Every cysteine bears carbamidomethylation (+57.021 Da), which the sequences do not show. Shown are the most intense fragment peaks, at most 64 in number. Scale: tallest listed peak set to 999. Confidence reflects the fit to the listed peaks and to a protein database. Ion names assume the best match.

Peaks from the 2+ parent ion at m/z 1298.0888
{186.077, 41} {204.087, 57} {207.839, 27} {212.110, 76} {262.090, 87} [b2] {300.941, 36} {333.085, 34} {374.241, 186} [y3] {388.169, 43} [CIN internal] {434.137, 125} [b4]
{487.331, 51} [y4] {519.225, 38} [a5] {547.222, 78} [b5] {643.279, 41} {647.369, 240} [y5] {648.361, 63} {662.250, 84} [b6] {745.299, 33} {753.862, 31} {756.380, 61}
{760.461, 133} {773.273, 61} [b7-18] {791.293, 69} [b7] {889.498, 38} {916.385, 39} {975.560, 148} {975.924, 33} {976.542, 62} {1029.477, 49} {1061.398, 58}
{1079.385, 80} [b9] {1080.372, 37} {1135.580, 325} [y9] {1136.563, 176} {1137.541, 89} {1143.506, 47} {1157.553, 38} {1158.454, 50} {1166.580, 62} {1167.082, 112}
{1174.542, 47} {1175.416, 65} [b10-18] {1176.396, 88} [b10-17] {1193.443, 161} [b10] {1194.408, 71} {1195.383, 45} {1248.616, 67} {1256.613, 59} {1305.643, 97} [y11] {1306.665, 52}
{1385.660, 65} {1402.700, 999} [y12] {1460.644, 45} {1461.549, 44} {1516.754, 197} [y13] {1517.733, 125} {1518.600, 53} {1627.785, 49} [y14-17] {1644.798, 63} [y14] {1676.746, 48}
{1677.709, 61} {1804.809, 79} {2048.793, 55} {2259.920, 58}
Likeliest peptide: TCGDIDECQNPGICSQICINLK (prob. 0.99)
Precursor error: +15.3 ppm | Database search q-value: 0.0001 | Species: Homo sapiens | Observed mass: 2594.163 Da | Order not shown by the fragments: T1-C2, G3-D4, G12-I13, C14-I17, N20-K22

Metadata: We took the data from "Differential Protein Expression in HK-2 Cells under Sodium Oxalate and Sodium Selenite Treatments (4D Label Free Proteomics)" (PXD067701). Source species: Homo sapiens. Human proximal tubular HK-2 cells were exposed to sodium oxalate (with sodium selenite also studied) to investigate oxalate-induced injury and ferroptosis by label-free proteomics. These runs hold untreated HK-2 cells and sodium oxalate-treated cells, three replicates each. Sample details: strain: HK-2; material: cells. Proteolysis: trypsin. Fragmentation by HCD; spectra measured on Q Exactive.